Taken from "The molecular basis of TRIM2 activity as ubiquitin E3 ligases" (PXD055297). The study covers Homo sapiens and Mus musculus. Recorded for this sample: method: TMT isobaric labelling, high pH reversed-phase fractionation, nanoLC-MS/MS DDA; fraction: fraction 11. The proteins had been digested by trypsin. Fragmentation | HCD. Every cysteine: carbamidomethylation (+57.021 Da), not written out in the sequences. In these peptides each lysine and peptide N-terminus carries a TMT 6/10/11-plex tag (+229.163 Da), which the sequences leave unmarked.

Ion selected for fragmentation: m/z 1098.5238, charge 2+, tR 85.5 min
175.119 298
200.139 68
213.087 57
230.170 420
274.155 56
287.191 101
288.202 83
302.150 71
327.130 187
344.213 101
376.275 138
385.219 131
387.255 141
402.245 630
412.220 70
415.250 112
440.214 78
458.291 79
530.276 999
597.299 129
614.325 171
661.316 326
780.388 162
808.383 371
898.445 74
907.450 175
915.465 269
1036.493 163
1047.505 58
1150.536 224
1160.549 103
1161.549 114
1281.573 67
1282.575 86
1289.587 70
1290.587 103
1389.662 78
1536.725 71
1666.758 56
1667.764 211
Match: GGADMFVENMPGFPDNIR
Confidence: 0.99
Runners-up: n/a
Modified residues: only the fixed ones | Molecular formula: C93[13C]4H147N24[15N]O29S2 | Calculated mass: 2195.0342 Da | Bonds covered: 14 of 17 | Source protein: Adipocyte plasma membrane-associated protein (Apmap, Q9D7N9) | Position in protein: 291-308 | Observed mass: 2195.033 Da | Order taken from the database: P11-F13, P14-D15
Annotated peaks: 175.119 y1, 213.087 int(PD), 230.170 whole tag, 287.191 b1, 288.202 y2, 302.150 int(PGF), 327.130 int(PDN), 344.213 b2, 385.219 y3-NH3, 387.255 a3, 402.245 y3, 415.250 b3, 440.214 int(PDNI), 530.276 b4, 597.299 y5-NH3, 614.325 y5, 661.316 b5, 780.388 a6, 808.383 b6, 898.445 y8-NH3, 907.450 b7, 915.465 y8, 1036.493 b8, 1150.536 b9, 1160.549 y10, 1161.549 y10 isotope, 1281.573 b10, 1282.575 b10 isotope, 1289.587 y11, 1290.587 y11 isotope, 1666.758 y14